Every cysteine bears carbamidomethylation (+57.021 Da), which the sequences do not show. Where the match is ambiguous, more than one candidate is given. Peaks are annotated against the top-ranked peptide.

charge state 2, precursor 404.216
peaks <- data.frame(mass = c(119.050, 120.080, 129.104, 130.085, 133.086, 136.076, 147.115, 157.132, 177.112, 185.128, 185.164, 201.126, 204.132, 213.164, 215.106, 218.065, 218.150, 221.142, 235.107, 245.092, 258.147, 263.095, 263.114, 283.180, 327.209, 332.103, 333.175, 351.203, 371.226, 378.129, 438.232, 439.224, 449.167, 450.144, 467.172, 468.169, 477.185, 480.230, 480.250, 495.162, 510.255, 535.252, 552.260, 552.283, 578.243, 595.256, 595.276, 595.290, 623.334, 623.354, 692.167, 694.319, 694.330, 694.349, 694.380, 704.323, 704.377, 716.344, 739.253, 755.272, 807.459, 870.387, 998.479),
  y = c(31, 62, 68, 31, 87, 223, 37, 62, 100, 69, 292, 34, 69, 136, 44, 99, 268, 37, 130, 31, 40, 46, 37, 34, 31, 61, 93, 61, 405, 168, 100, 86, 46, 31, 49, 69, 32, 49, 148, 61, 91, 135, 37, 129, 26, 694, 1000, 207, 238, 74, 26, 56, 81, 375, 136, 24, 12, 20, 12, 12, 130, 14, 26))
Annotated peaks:
  147.115 y1 +K
  218.150 y2 +A
  333.175 y3 +D
  480.250 y4 +F
  595.276 y5 +D
  694.349 y6 +V
  213.164 b2 +LV
  129.104 y1-H2O
  130.085 y1-NH3
  201.126 y2-NH3
  578.243 y5-NH3
  185.164 a2
  449.167 int(DFDA)
  120.080 immonium F
Sequence: LVDFDAK (prob. 50%); IVDFDAK (prob. 50%)
Measured neutral mass: 806.417 Da

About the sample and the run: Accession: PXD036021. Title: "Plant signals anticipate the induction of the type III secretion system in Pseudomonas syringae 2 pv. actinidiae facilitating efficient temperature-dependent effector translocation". Biological source: Pseudomonas syringae. Sample conditions: material: culture supernatant (secretome); medium: hrp-inducing minimal medium (HIM). The peptides come from proteins digested with trypsin. The measurements were made on TripleTOF 5600.